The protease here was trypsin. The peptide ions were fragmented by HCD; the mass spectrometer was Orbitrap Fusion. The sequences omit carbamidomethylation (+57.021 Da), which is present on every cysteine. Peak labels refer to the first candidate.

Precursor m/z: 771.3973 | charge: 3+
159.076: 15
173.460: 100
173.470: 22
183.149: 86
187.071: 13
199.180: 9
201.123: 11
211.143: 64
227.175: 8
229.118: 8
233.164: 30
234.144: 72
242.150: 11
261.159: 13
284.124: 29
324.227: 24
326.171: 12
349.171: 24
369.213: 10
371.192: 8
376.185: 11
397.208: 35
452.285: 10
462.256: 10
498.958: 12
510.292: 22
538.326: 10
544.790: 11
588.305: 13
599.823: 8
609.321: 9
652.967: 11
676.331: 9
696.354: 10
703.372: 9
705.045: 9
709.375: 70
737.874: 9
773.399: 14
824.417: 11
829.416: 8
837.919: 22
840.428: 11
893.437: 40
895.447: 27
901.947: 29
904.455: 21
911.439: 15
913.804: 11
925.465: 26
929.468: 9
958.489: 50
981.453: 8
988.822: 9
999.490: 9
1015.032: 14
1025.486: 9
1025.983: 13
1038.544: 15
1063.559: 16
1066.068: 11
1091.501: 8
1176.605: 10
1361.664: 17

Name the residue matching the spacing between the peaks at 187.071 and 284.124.
Taking the difference yields 97.053, in agreement with proline (P), residue mass 97.053.

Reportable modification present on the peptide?
Nope.

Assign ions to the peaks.
234.144 -> y2 +SK, 349.171 -> y3 +D, 462.256 -> y4 +I, 609.321 -> y5 +F, 696.354 -> y6 +S, 824.417 -> y7 +Q, 925.465 -> y8 +T, 1038.544 -> y9 +L, 588.305 -> y10²⁺ +H, 1361.664 -> y12 +GE, 737.874 -> y13²⁺ +L, 773.399 -> y14²⁺ +A, 837.919 -> y15²⁺ +E, 901.947 -> y16²⁺ +Q, 958.489 -> y17²⁺ +I, 1015.032 -> y18²⁺ +L, 1063.559 -> y19²⁺ +P, 709.375 -> y19³⁺, 187.071 -> b2 +AD, 284.124 -> b3 +P, 397.208 -> b4 +L, 510.292 -> b5 +I, 893.437 -> y16-NH3²⁺, 159.076 -> a2, 369.213 -> a4, 183.149 -> int PL-CO, 199.180 -> int LI-CO, 201.123 -> int ID-CO, 211.143 -> int PL, 227.175 -> int LI, 229.118 -> int ID, 233.164 -> int FI-CO, 242.150 -> int IQ, 261.159 -> int FI, 324.227 -> int PLI, 326.171 -> int DPL, 371.192 -> int IQE, 376.185 -> int FID, 452.285 -> int PLIQ

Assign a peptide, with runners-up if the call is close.
ADPLIQEALGEHLTQSFIDSK (99%)